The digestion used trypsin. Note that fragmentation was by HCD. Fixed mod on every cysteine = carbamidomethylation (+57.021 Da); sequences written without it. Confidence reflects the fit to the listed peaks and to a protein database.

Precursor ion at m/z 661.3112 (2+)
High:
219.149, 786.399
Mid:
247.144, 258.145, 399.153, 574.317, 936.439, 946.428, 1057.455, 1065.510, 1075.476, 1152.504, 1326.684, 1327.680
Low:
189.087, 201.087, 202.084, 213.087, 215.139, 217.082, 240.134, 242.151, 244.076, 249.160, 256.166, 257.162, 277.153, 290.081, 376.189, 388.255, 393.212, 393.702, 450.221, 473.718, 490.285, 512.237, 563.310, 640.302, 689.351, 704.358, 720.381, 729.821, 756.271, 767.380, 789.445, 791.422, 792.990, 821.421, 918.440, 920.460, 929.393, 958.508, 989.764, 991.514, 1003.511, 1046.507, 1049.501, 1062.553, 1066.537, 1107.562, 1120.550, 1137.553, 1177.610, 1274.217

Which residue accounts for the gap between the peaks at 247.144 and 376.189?
Gap: 129.045 | Match: glutamine (Q) with deamidation | Residue mass: 129.043

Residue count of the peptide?
Its length is 11 residues.

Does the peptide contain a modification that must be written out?
Yes; deamidation on Q3.

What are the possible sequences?
FVQ(deam)CPDGELQK
Confidence in the match: 99%

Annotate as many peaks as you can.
{"388.255": "y3", "574.317": "y5", "689.351": "y6", "786.399": "y7", "393.702": "y7²⁺", "946.428": "y8", "473.718": "y8²⁺", "1075.476": "y9", "247.144": "b2", "376.189": "b3", "257.162": "y2-H2O", "258.145": "y2-NH3", "929.393": "y8-NH3", "1057.455": "y9-H2O", "219.149": "a2", "213.087": "internal PD", "242.151": "internal LQ", "290.081": "internal Q(deam)C", "399.153": "internal PDGE", "512.237": "internal PDGEL"}

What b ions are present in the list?
b2 and b3.

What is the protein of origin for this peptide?
RuvB-like 2 (RUVBL2, Q9Y230), residues 224 to 234.